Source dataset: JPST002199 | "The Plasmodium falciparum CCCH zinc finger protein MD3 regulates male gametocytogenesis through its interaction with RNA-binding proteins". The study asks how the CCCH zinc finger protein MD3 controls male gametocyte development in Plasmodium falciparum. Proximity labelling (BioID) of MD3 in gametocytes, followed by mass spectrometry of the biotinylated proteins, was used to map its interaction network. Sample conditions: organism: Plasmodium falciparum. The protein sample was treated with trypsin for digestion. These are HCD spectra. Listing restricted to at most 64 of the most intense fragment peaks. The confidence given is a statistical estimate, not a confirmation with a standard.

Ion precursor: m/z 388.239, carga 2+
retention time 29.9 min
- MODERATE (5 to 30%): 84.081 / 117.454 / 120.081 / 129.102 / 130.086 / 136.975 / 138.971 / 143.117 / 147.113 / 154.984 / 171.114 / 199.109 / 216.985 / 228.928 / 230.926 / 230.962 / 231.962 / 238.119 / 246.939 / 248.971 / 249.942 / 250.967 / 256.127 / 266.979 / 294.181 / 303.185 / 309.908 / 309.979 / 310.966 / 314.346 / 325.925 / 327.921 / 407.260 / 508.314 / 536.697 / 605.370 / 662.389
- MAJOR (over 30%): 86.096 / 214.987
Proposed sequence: IGPTIFK
Conf.: 0.99
Modified residues: none
Chemical formula: C38H62N8O9
Intensity explained: 49%
Order not fixed by the main ion series: none
Assigned peaks: 84.081 -> immonium K-NH3, 86.096 -> immonium L/I, 120.081 -> immonium F, 129.102 -> y_1-H2O, 130.086 -> y_1-NH3, 143.117 -> a_2, 147.113 -> y_1, 171.114 -> b_2, 199.109 -> PT internal, 238.119 -> GPT-H2O internal, 256.127 -> GPT internal, 294.181 -> y_2, 303.185 -> y_5^2, 407.260 -> y_3, 508.314 -> y_4, 605.370 -> y_5, 662.389 -> y_6